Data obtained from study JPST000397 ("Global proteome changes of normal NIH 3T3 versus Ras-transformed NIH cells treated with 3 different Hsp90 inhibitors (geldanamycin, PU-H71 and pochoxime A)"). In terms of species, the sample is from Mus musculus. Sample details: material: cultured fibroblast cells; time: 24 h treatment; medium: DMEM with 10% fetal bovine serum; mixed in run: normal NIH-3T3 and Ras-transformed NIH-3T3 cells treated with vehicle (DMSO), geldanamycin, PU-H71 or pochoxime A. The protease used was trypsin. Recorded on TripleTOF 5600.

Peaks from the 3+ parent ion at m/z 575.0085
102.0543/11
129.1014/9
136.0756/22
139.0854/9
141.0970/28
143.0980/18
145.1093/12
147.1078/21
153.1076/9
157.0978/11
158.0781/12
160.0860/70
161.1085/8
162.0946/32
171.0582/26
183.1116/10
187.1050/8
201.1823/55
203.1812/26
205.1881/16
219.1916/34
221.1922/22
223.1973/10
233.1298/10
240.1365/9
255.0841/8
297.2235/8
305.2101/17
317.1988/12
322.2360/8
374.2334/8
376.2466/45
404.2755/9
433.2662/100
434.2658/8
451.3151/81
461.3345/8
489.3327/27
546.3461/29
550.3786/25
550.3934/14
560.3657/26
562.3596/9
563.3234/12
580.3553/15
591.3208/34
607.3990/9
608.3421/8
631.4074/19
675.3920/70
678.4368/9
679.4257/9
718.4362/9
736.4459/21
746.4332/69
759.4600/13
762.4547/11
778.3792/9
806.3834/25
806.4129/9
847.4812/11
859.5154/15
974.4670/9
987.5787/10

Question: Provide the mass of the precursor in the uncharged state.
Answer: 1722.004 Da, i.e. (m/z − 1.00728) × 3.

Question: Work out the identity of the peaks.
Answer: 102.0543 E immonium; 305.2101 whole tag; 433.2662 b1; 434.2658 b1 iso1; 451.3151 y1; 546.3461 b2; 550.3934 y2; 675.3920 b3; 679.4257 y3; 718.4362 y4-H2O; 736.4459 y4; 746.4332 b4; 847.4812 y5-NH3; 859.5154 b5; 987.5787 b6

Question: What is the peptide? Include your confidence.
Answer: [+304.2054]-QIEALQGEVK[+304.2054] (prob. 0.99)

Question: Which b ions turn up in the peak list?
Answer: b1, b2, b3, b4, b5 and b6.

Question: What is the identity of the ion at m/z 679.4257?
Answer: m/z 679.4257 corresponds to y3, i.e. the last 3 residues (EVK), charge 1+.